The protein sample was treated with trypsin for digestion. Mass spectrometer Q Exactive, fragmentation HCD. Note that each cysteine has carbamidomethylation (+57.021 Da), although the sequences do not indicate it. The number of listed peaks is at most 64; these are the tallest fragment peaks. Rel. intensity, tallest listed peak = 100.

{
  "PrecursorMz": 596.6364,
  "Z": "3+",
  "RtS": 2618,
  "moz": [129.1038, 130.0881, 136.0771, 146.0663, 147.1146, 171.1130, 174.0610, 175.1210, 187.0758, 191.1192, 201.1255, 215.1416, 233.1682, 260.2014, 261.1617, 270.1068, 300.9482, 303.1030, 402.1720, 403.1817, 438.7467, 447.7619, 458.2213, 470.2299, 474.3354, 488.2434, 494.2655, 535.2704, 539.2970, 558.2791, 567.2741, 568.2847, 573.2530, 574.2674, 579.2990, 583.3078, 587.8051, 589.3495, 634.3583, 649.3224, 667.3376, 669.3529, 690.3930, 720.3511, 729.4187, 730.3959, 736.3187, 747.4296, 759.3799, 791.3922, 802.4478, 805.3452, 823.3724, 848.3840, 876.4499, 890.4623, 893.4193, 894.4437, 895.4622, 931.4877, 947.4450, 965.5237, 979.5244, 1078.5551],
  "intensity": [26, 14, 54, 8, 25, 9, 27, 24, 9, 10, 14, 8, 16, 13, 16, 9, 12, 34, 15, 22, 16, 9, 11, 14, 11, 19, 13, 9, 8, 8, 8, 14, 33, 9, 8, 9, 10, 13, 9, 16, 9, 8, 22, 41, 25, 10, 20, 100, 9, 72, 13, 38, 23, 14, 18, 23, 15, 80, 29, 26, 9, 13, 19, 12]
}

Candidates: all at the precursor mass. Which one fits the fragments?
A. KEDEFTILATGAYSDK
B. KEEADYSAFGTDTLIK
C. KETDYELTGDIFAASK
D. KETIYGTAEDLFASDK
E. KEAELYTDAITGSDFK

Result: B, KEEADYSAFGTDTLIK.

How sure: confident, 99%
Labelled peaks:
- y1, 147.1146
- y2, 260.2014
- y4, 474.3354
- y5, 589.3495
- y6, 690.3930
- y7, 747.4296
- y9, 965.5237
- b4, 458.2213
- b5, 573.2530
- b6, 736.3187
- y1-H2O, 129.1038
- y1-NH3, 130.0881
- y7-H2O, 729.4187
- y7-NH3, 730.3959
- y8-H2O++, 438.7467
- b7-H2O, 805.3452
- parent++, 894.4437
- imm. Y, 136.0771